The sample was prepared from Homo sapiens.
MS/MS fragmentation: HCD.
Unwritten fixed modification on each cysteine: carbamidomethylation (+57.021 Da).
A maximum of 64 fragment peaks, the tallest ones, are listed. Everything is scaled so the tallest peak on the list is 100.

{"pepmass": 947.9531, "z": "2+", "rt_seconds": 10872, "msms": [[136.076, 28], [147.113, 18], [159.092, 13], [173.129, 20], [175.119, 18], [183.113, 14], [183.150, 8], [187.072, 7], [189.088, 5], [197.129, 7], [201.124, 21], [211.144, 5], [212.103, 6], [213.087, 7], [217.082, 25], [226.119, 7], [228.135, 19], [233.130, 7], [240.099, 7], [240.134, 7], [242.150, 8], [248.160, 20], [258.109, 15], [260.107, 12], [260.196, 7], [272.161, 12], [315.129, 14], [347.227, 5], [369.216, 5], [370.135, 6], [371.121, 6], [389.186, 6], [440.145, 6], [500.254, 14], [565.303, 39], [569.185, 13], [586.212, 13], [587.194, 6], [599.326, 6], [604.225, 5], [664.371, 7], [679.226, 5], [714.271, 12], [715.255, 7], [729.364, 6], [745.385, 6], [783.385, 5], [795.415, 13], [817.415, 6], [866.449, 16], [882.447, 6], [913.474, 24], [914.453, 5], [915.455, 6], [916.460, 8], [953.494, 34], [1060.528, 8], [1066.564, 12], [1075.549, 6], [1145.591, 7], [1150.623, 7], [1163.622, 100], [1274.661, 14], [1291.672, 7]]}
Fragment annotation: 147.113 -> y_1+ | 248.160 -> y_2+ | 347.227 -> y_3+ | 565.303 -> y_5+ | 664.371 -> y_6+ | 795.415 -> y_7+ | 866.449 -> y_8+ | 953.494 -> y_9+ | 1066.564 -> y_10+ | 1163.622 -> y_11+ | 1291.672 -> y_12+ | 217.082 -> b_2+ | 604.225 -> b_6+ | 1274.661 -> y_12-NH3+ | 586.212 -> b_6-H2O+ | 587.194 -> b_6-NH3+ | 714.271 -> b_7-H2O+ | 715.255 -> b_7-NH3+ | 189.088 -> a_2+ | 173.129 -> int(LS-CO) | 183.113 -> int(LS-H2O) | 183.150 -> int(PL-CO) | 187.072 -> int(GE) | 201.124 -> int(LS) | 211.144 -> int(PL) | 226.119 -> int(QP) | 240.099 -> int(EQ-H2O) | 258.109 -> int(EQ) | 272.161 -> int(LSA) | 315.129 -> int(GEQ) | 369.216 -> int(PLSA) | 389.186 -> int(SAMV) | 500.254 -> int(PLSAM) | 599.326 -> int(PLSAMV)
Peptide matches:
1. TDSNGEQPLSAMVSMVTK - 0.99
PTMs: none; Mass error: +5.5 ppm; Matched intensity: 65%; Bond coverage: 12 of 17; Organism: Homo sapiens; Precursor neutral mass: 1893.892 Da